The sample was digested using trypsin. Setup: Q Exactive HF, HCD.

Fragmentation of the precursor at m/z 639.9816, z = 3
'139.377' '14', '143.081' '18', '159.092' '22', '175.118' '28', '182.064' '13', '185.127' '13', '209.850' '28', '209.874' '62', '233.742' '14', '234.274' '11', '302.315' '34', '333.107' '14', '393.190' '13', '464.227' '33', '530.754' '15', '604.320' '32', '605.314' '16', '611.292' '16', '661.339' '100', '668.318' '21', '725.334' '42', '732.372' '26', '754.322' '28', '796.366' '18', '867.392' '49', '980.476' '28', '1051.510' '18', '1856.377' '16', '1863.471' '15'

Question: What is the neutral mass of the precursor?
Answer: Neutral mass = 3 × (m/z − 1.00728) = 1916.923 Da.

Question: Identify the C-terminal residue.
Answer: R = arginine.

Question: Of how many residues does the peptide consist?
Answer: Residues: 18.

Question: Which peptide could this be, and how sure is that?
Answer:
1. AEWTHELLAAAGGFAAM(+15.99)R: 99%

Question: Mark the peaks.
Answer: 143.081: int. AA | 159.092: imm(W) | 175.118: y1 | 185.127: int. LA | 393.190: y3 | 464.227: y4 | 604.320: y6-CH4SO | 611.292: y5 | 661.339: y7-CH4SO | 668.318: y6 | 725.334: y7 | 732.372: y8-CH4SO | 754.322: b6 | 796.366: y8 | 867.392: b7 | 980.476: b8 | 1051.510: b9